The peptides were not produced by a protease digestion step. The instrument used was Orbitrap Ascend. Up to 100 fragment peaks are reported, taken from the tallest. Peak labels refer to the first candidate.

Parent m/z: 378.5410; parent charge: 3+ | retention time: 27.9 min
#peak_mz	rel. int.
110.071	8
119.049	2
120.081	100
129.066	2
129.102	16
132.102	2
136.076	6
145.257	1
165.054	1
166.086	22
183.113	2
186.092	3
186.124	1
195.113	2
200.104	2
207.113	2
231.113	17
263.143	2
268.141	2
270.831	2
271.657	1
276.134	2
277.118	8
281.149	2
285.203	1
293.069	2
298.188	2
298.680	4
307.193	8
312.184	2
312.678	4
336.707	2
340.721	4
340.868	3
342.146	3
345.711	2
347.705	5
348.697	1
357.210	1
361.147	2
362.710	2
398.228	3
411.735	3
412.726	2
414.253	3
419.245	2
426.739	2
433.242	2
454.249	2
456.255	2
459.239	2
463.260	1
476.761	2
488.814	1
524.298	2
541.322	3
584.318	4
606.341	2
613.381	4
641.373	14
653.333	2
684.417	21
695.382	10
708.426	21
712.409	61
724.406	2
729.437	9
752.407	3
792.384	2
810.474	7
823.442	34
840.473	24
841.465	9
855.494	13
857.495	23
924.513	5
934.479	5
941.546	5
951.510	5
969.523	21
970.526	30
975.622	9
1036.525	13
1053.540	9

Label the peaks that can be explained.
b2-H2O(2+) (120.081), y1 (166.086), internal-AQ (200.104), b4-NH3(2+) (263.143), b4(2+) (271.657), y2-H2O (276.134), y2-NH3 (277.118), b5-H2O(2+) (312.184), b5-NH3(2+) (312.678), b6-H2O(2+) (347.705), b7-H2O(2+) (411.735), internal-REVA (456.255), b4-H2O (524.298), a5 (613.381), b5 (641.373), a6 (684.417), b6-NH3 (695.382), b6 (712.409), b7-NH3 (823.442), b7 (840.473), b8-NH3 (951.510)

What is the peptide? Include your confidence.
{"KQREVAQQF": "99%"}

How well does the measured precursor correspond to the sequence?
The computed m/z is 378.5402; the error is therefore +2.0 ppm.

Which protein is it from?
Hepatocyte nuclear factor 1-alpha (HNF1A, P20823), residues 169 to 177.